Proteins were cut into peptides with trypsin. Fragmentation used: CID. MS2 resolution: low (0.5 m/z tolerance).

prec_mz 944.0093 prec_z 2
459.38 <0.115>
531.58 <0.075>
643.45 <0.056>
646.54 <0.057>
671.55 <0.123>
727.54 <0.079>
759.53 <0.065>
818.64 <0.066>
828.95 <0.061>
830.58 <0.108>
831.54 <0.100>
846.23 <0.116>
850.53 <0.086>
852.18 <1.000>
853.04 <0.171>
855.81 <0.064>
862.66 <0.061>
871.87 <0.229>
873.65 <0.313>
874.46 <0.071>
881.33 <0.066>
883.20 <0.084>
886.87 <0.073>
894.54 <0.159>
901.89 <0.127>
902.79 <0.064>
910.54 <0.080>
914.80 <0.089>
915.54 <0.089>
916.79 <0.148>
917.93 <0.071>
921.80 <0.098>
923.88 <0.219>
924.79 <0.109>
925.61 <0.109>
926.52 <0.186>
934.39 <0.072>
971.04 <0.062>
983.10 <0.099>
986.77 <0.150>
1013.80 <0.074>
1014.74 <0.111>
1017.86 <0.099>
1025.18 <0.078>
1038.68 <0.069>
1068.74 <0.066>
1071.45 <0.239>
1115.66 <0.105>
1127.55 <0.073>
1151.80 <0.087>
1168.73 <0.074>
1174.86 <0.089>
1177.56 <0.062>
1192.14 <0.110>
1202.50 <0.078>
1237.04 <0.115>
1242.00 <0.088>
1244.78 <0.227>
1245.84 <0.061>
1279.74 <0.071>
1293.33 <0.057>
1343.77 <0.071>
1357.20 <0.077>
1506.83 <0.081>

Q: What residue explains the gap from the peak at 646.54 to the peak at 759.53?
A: Gap 112.99: leucine or isoleucine (L/I), residue mass 113.08.

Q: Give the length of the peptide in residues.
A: 17 residues long.

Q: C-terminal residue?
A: That is lysine (K).

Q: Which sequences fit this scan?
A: LAPVYVEEINIDSSLPK
Match confidence: 99%

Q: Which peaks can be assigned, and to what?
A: y5 at 531.58, b6 at 643.45, y6 at 646.54, y7 at 759.53, y15(2+) at 852.18, y8 at 873.65, y8 iso1 at 874.46, y9 at 986.77, b9 at 1014.74, y10 at 1115.66, y11 at 1244.78, y11 iso1 at 1245.84, y12 at 1343.77, y13 at 1506.83

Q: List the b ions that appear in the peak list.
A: b6 and b9.